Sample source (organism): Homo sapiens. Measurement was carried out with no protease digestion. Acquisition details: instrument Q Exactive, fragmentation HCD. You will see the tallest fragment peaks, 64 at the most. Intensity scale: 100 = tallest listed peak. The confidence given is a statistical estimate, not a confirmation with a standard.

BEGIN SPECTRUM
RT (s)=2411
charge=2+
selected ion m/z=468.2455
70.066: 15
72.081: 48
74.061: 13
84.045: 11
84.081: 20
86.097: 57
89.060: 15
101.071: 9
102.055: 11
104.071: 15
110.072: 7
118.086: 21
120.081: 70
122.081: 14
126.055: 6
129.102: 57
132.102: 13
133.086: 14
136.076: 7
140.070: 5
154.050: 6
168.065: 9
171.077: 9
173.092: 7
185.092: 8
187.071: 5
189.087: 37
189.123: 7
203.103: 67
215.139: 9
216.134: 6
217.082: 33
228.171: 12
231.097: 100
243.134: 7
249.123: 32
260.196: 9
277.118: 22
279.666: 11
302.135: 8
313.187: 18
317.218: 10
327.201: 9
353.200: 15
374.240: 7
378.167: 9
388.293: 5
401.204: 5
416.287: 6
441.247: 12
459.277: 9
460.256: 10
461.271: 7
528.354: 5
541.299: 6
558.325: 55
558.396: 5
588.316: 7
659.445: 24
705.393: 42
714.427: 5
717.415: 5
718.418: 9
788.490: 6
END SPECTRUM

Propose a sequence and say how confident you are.
- TEFPSKQV (99%)

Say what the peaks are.
70.066 imm. P, 72.081 imm. V, 74.061 a1, 84.045 imm. E-H2O, 84.081 imm. K-NH3, 101.071 imm. Q, 102.055 imm. E, 118.086 y1, 120.081 imm. F, 185.092 internal PS, 203.103 a2, 216.134 internal SK, 231.097 b2, 279.666 y5++, 313.187 internal PSK, 353.200 y6++, 374.240 y3, 378.167 b3, 441.247 internal PSKQ, 460.256 internal FPSK, 461.271 y4, 541.299 y5-NH3, 558.325 y5, 705.393 y6
Probable co-eluting peptide: FETAVKKL, charge 2, m/z 468.28; its peaks: 132.102 y1, 260.196 y2, 277.118 b2, 388.293 y3, 558.396 y5, 659.445 y6, 788.490 y7